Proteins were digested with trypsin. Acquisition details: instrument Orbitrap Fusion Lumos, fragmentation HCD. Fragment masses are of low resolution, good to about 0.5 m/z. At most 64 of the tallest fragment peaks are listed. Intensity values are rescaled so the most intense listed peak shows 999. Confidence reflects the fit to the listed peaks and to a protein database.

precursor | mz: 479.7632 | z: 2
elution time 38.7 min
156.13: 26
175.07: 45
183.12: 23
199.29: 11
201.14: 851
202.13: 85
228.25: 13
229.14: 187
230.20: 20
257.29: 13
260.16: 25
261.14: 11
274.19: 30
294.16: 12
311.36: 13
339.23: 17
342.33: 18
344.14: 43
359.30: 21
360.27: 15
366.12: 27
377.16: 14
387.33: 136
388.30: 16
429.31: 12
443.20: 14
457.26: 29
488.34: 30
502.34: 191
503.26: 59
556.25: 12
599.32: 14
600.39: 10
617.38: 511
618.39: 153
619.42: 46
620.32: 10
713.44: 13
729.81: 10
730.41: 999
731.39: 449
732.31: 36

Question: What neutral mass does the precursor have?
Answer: Subtract 1.00728 from the m/z and multiply the result by 2: 957.512 Da.

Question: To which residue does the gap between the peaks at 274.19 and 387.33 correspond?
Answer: A gap of 113.14 fits leucine or isoleucine (L/I), residue mass 113.08.

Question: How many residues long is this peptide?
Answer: 8 amino acid residues.

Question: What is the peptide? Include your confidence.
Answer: DILDDLVR 99%

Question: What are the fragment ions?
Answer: 175.07: y1, 201.14: a2, 229.14: b2, 274.19: y2, 387.33: y3, 388.30: y3 iso1, 457.26: b4, 502.34: y4, 503.26: y4 iso1, 617.38: y5, 618.39: y5 iso1, 730.41: y6, 731.39: y6 iso1

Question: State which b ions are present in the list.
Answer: b2 and b4.

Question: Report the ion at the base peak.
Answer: m/z 730.41 is labelled y6, which refers to the last 6 residues (LDDLVR), charge 1+.

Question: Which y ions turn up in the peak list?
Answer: y1, y2, y3, y4, y5 and y6.

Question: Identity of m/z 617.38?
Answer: The peak at m/z 617.38 is y5: the last 5 residues (DDLVR), charge 1+.